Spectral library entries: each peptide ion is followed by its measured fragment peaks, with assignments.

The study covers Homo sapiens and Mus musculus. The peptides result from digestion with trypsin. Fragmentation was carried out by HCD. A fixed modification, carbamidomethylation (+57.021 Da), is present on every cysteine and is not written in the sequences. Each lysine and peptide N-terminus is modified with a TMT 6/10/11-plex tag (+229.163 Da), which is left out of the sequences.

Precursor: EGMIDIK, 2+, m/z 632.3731
110.07:1
120.08:2
122.95:1
123.06:2
157.13:1
158.09:2
173.15:4
175.16:6
186.15:2
188.16:6
189.07:1 (int(GM))
230.17:83 (whole tag)
248.18:4
315.26:7
331.22:23 (a1)
332.23:2
333.24:2
343.25:16
359.21:31 (b1)
376.22:2
376.28:45 (y1)
388.24:2 (a2)
414.29:7
416.23:18 (b2)
417.18:2 (int(GMID))
444.30:3
473.33:2
488.36:2
489.36:98 (y2)
501.32:6
519.28:13 (a3)
519.34:4
547.27:35 (b3)
554.31:1
561.35:2
604.39:27 (y3)
609.37:1
614.40:2
623.37:11 (prec-18^2)
660.36:19 (b4)
677.38:3
678.37:2
703.40:4
717.47:14 (y4)
748.42:2
749.40:2
775.38:100 (b5)
848.51:5 (y5)
860.47:4 (a6)
888.47:17 (b6)
905.53:25 (y6)
906.50:12
907.49:2
949.48:1
953.51:2
1016.57:2
1034.57:17
1087.62:1
1088.59:5
1089.59:6
1091.60:5
1105.61:29
1106.61:56
1107.33:1
Est. probability: 99%

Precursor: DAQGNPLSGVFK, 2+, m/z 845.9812
110.07:6
120.08:7 (imm. F)
136.07:6
143.53:5
175.16:8
178.29:9
183.15:6 (int(PL-28))
211.14:7 (int(PL))
230.17:100 (whole tag)
233.17:7
248.18:23
273.21:10
326.58:7
343.25:12
345.20:27 (b1)
375.61:7
376.27:49 (y1)
388.24:10 (a2)
416.23:16 (b2)
473.33:11
523.34:27 (y2)
524.81:10
544.29:19 (b3)
601.31:15 (b4)
622.39:10
656.38:19
679.31:7
679.44:13 (y4)
687.36:17 (a5)
715.35:46 (b5)
766.46:24 (y5)
812.40:12 (b6)
837.47:28 (prec-17^2)
925.50:10 (b7)
976.59:42 (y7)
1012.54:10 (b8)
1069.54:11 (b9)
1147.66:16 (y9)
1353.96:9
1532.78:13
1533.81:26
1535.88:9
1536.82:11
Est. probability: 99%